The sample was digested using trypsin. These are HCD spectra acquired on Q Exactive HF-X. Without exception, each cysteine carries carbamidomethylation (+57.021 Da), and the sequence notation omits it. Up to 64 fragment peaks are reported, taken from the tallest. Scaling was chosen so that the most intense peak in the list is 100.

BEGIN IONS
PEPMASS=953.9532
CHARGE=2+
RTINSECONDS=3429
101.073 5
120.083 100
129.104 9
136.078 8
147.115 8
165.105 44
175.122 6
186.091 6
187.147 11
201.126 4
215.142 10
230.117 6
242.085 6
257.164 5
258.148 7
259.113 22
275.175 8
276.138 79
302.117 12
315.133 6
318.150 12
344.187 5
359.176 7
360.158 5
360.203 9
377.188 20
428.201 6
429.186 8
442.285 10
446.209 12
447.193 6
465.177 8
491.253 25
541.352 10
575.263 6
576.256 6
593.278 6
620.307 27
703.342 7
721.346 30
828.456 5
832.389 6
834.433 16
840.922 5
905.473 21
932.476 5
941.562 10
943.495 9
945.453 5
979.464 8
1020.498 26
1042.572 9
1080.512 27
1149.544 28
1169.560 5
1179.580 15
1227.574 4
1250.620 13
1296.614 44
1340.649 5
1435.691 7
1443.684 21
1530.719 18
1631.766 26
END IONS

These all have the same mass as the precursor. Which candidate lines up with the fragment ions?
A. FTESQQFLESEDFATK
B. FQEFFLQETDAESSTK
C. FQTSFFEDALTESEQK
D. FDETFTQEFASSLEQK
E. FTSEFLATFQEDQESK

Best fit: C
Count the b and y ions that match: 1 for A, 3 for B, 14 for C, 2 for D and 2 for E.

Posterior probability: 99%
Identified fragments: 101.073 imm Q, 120.083 imm F, 129.104 y1-H2O+, 147.115 y1+, 230.117 int. QT, 257.164 y2-H2O+, 258.148 y2-NH3+, 259.113 b2-NH3+, 275.175 y2+, 276.138 b2+, 359.176 b3-H2O+, 360.158 b3-NH3+, 377.188 b3+, 446.209 b4-H2O+, 447.193 b4-NH3+, 491.253 y4+, 593.278 b5-H2O+, 703.342 y6-H2O+, 721.346 y6+, 834.433 y7+, 905.473 y8+, 1020.498 y9+, 1149.544 y10+, 1296.614 y11+, 1443.684 y12+, 1530.719 y13+, 1631.766 y14+
Likely co-fragmented peptide: TLEEGQAVTFEVEDGQR, charge 2, m/z 954.47; its peaks: 175.122 y1+, 215.142 b2+, 344.187 b3+, 360.203 y3+, 832.389 y7+, 979.464 y8+, 1080.512 y9+, 1179.580 y10+, 1250.620 y11+